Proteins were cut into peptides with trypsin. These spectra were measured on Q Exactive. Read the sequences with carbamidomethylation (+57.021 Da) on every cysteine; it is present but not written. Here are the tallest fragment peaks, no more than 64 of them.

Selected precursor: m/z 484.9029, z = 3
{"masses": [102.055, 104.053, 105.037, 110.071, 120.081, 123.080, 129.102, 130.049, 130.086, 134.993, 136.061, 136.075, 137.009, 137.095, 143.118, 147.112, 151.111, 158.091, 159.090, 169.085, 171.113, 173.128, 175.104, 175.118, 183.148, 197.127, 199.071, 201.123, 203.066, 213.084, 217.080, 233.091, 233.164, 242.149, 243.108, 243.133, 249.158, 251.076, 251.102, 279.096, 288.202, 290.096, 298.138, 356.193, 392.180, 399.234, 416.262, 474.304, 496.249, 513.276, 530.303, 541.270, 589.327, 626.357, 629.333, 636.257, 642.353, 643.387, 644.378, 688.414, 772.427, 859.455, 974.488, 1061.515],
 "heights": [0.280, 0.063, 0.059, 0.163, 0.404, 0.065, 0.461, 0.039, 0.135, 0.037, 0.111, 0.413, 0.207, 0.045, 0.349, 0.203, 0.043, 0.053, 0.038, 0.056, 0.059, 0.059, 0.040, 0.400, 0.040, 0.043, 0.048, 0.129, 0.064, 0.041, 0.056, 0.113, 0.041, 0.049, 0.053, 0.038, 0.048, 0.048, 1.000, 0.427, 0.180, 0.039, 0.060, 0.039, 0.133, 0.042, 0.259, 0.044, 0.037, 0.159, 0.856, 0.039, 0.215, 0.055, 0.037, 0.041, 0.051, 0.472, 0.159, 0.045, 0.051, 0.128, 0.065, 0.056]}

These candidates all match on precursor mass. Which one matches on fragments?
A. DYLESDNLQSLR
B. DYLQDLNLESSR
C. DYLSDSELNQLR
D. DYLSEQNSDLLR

C fits best.

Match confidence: 99%
Peak identities:
175.118: y1
288.202: y2
416.262: y3
530.303: y4
643.387: y5
772.427: y6
859.455: y7
974.488: y8
1061.515: y9
279.096: b2
392.180: b3
158.091: y1-NH3
399.234: y3-NH3
513.276: y4-NH3
626.357: y5-NH3
251.102: a2
173.128: internal-LS-CO
199.071: internal-SE-H2O
201.123: internal-LS
203.066: internal-SD
217.080: internal-SE
242.149: internal-QL
243.108: internal-NQ
243.133: internal-EL
290.096: internal-SDS
356.193: internal-LNQ
102.055: E immonium
136.075: Y immonium